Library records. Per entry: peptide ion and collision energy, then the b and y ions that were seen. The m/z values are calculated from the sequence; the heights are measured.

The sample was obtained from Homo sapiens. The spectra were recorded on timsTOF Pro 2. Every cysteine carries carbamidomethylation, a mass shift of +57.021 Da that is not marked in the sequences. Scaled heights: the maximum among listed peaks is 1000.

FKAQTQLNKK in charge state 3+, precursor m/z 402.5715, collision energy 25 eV
276.171,500 b2
288.661,580 b5++
347.208,443 b3
389.251,1000 y3
430.253,523 y7++
465.772,455 y8++
502.335,545 y4
529.819,489 y9++
576.314,500 b5
630.393,318 y5
704.373,307 b6
731.441,557 y6
859.500,284 y7
930.537,125 y8

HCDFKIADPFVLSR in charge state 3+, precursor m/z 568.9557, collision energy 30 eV
298.097,316 b2
359.716,874 y6++
375.235,684 y3
401.189,772 b6++
413.124,279 b3
436.708,506 b7++
474.303,962 y4
494.221,481 b8++
542.748,1000 b9++
560.192,722 b4
616.282,392 b10++
621.372,279 y5
688.287,658 b5
718.425,810 y6
784.401,874 y13++
833.452,342 y7
872.408,443 b7
904.489,139 y8
987.435,329 b8
1292.736,127 y11

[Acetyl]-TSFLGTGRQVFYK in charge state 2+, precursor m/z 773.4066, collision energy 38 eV
457.245,360 y3
556.313,153 y4
684.372,67 y5
862.442,727 b8
990.500,1000 b9
1089.569,307 b10
1315.716,73 y11

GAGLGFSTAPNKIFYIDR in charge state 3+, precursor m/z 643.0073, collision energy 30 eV
186.087,330 b3
290.146,117 y2
299.171,106 b4
356.193,245 b5
403.230,223 y3
477.774,426 y7++
503.261,542 b6
534.795,383 y8++
566.293,649 y4
583.322,724 y9++
590.293,351 b7
618.840,638 y10++
669.364,468 y11++
712.880,627 y12++
713.362,627 y5
786.414,287 y13++
814.925,1000 y14++
826.446,287 y6
871.467,330 y15++
876.951,585 b17++
899.978,702 y16++
954.541,511 y7
1165.636,479 y9
1236.674,287 y10

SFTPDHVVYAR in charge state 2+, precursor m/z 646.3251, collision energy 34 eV
235.108,220 b2
336.155,154 b3
409.219,187 y3
508.288,1000 y4
607.356,282 y5
685.294,72 b6
744.415,515 y6
784.362,128 b7
859.442,243 y7
883.431,134 b8
956.495,616 y8
1046.494,36 b9
1057.542,403 y9

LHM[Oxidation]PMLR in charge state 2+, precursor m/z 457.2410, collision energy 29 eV
251.150,272 b2
288.203,190 y2
398.186,184 b3
419.243,519 y3
516.296,1000 y4
800.391,374 y6

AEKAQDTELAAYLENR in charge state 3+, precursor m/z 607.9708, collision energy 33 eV
529.262,304 b10++
590.304,380 y10++
647.817,734 y11++
702.854,1000 b13++
711.847,684 y12++
744.352,443 b7

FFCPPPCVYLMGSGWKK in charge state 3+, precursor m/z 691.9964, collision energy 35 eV
275.208,121 y2
295.144,835 b2
331.685,385 y6++
397.205,406 y7++
453.747,659 y8++
455.175,571 b3
461.287,121 y3
535.279,725 y9++
552.228,132 b4
605.341,461 y5
649.280,450 b5
662.362,549 y6
664.828,374 y11++
713.354,385 y12++
761.881,561 y13++
793.403,242 y7
810.407,1000 y14++
890.423,242 y15++
906.364,428 b7
906.487,253 y8
1005.432,253 b8
1069.550,374 y9
1425.702,264 y12

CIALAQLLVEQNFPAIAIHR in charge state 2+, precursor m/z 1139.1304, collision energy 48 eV
312.178,319 y2
425.262,121 y3
458.243,132 b4
496.299,428 y4
657.339,637 b6
770.423,703 b7
777.473,923 y7
924.541,319 y8
982.575,539 b9
1038.584,1000 y9
1166.643,231 y10
1295.686,264 y11
1394.754,286 y12
1500.788,110 b13
1507.838,242 y13

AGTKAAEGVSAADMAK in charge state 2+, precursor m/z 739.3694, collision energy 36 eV
349.190,205 y3
358.208,145 b4
429.246,578 b5
464.217,265 y4
500.283,301 b6
535.254,241 y5
606.292,530 y6
629.325,663 b7
686.347,434 b8
693.324,928 y7
785.415,518 b9
792.392,578 y8
849.413,120 y9
978.456,663 y10
1049.493,1000 y11
1120.530,783 y12
1129.548,313 b13
1248.625,120 y13
1260.589,554 b14

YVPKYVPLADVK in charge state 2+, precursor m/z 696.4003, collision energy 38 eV
246.181,865 y2
361.208,904 y3
488.287,885 b4
545.329,212 y5
642.382,808 y6
741.451,442 y7
750.419,212 b6
904.514,385 y8
1032.609,1000 y9
1129.662,192 y10
1245.688,692 b11